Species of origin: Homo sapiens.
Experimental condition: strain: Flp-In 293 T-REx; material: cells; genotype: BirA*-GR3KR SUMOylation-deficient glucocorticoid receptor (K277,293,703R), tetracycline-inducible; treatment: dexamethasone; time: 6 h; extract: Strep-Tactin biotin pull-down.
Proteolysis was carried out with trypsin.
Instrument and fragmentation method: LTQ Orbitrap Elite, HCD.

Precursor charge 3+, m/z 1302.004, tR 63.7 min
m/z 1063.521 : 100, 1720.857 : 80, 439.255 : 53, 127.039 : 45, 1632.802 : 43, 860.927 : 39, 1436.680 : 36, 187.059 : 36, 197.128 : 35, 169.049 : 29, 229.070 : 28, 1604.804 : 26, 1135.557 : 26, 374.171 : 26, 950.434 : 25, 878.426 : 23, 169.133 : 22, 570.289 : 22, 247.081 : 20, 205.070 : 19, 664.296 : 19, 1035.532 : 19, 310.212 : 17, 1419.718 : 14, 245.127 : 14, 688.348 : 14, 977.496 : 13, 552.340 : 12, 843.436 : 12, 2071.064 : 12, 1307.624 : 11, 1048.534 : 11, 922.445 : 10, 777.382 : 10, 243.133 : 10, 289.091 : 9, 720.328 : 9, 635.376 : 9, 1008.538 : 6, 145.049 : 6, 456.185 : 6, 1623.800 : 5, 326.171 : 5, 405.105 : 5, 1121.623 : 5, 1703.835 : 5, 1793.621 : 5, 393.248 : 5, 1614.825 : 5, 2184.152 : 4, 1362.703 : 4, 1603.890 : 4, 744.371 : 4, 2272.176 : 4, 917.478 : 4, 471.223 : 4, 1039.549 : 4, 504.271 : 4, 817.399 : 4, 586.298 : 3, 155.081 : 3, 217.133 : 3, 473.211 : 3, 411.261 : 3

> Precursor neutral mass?
Neutral mass = 3 × (m/z − 1.00728) = 3902.990 Da.

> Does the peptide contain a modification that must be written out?
Yes. What should be reported: carbamidomethylation on C31.

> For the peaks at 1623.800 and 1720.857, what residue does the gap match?
Spacing 97.057 -> proline (P), residue mass 97.053.

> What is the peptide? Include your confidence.
YGIRDDMVLPFEPVPVIEIPGFGNLSAVTIC[Carbamidomethyl]DELK (prob. 99%)

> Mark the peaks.
y4+ (504.271); y5+ (664.296); y6+ (777.382); y7+ (878.426); y8+ (977.496); y9+ (1048.534); y10+ (1135.557); y12+ (1362.703); y13+ (1419.718); y15+ (1623.800); y16+ (1720.857); y16++ (860.927); y17++ (917.478); y21+ (2272.176); b6+ (720.328); b8+ (950.434); b9+ (1063.521); b11+ (1307.624); b12+ (1436.680); b14+ (1632.802); b18+ (2071.064); b19+ (2184.152); y16-NH3+ (1703.835); b14-H2O+ (1614.825); a8+ (922.445); a9+ (1035.532); a14+ (1604.804); int(PG) (155.081); int(PV-CO) (169.133); int(PV) (197.128); int(PF-CO) (217.133); int(IE) (243.133); int(PF) (245.127); int(VLP) (310.212); int(EPV) (326.171); int(PFE) (374.171); int(PVPV) (393.248); int(C[Carbamidomethyl]DE) (405.105); int(PVIE) (439.255); int(PFEP) (471.223); int(PGFGN) (473.211); int(PVIEI) (552.340); int(PFEPV) (570.289); int(PGFGNL) (586.298); int(PVPVIE) (635.376)

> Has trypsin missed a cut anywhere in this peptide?
Missed sites: 1, after R4.

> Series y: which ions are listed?
y4, y5, y6, y7, y8, y9, y10, y12, y13, y15, y16, y17 and y21.

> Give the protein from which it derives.
Leucine--tRNA ligase, cytoplasmic (LARS1, Q9P2J5), residues 416 to 450.

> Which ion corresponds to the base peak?
m/z 1063.521 is labelled b9+, which refers to the first 9 residues (YGIRDDMVL), charge 1+.